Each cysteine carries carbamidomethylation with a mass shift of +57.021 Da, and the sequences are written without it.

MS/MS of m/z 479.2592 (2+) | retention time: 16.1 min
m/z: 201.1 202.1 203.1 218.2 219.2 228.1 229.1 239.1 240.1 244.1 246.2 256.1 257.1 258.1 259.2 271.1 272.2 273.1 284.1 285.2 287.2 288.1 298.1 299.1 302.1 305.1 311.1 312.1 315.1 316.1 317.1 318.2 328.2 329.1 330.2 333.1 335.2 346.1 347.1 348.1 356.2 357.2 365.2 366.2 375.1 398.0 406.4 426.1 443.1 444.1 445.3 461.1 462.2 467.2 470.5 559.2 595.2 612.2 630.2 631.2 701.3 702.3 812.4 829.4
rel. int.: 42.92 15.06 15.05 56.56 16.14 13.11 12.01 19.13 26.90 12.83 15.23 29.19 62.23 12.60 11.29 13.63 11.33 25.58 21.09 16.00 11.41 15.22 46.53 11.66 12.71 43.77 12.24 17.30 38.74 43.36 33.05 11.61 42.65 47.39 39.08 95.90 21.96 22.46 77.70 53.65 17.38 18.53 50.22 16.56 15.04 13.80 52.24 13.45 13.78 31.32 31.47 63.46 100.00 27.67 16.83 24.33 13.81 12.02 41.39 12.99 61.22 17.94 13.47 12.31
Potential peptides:
  GAQAANVQKA: high, 99%
Modified residues: none
Elemental formula: C39H68N14O14
Error: -0.1 ppm
Share of listed intensity explained: 29%
Cleavages seen: 7 of 9
Protein match: Cold shock protein CspC (cspC, P39158)
Observed mass: 956.504 Da
Residues whose order the peaks leave open: G1-A2, K9-A10
Peak labels:
  218.2 y2
  239.1 b3-H2O
  240.1 b3-NH3
  257.1 b3
  311.1 b4-NH3
  316.1 y6 2+
  328.2 b4
  346.1 y3
  445.3 y4
  470.5 parent-H2O 2+
  559.2 y5
  612.2 b7
  630.2 y6
  631.2 y6 isotope
  701.3 y7
  702.3 y7 isotope
  812.4 y8-NH3
  829.4 y8

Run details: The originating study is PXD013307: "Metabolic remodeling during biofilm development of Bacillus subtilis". The sample was taken from Bacillus subtilis subsp. subtilis NCIB 3610 = ATCC 6051 = DSM 10. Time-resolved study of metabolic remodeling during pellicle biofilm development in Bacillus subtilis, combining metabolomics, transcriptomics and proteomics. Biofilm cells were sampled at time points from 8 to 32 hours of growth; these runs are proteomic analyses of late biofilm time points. Recorded for this sample: strain: NCIB 3610; material: pellicle biofilm cells; time: 28 h. Peptides were generated by digestion with trypsin. The experiment used HCD for fragmentation. Fragment m/z values are accurate only to about 0.5.